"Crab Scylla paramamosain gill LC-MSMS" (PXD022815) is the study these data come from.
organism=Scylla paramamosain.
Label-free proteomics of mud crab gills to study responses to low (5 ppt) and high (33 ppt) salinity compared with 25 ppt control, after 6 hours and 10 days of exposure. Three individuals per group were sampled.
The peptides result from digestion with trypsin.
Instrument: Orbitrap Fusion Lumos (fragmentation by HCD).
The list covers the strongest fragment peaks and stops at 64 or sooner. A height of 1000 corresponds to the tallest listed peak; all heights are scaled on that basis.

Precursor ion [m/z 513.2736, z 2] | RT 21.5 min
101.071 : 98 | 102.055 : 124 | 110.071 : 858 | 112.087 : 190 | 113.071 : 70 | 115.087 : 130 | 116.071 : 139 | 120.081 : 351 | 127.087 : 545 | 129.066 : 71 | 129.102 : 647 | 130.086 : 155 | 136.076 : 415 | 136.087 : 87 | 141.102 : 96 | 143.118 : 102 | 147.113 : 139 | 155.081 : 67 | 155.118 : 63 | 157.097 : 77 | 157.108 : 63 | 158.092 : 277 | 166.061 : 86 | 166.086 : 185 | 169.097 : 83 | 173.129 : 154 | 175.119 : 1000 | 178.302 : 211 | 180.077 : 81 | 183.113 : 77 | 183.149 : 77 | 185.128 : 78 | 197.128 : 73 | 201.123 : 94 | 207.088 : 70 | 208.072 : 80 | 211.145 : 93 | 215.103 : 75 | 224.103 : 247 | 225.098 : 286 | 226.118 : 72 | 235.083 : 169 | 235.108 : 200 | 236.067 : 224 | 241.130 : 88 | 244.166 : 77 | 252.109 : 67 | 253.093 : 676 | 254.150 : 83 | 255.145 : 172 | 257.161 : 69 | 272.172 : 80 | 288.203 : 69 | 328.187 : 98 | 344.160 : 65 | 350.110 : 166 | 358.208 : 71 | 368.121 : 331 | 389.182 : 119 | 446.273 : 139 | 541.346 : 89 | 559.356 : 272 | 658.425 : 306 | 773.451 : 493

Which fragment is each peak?
110.071,Imm-H
112.087,Imm-R-NH3
157.108,y1-H2O
158.092,y1-NH3
173.129,internal TV-CO
175.119,y1
183.113,internal TV-H2O
185.128,internal LA
201.123,internal TV
215.103,internal DV
225.098,a2
235.083,b2-H2O
236.067,b2-NH3
253.093,b2
257.161,y2-NH3
328.187,internal DVL
350.110,b3-H2O
358.208,y3-NH3
368.121,b3
446.273,y4
541.346,y5-H2O
559.356,y5
658.425,y6
773.451,y7

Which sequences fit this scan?
N(+0.98)HDVLATVR
Confidence in the match: 99%
Not ruled out: none found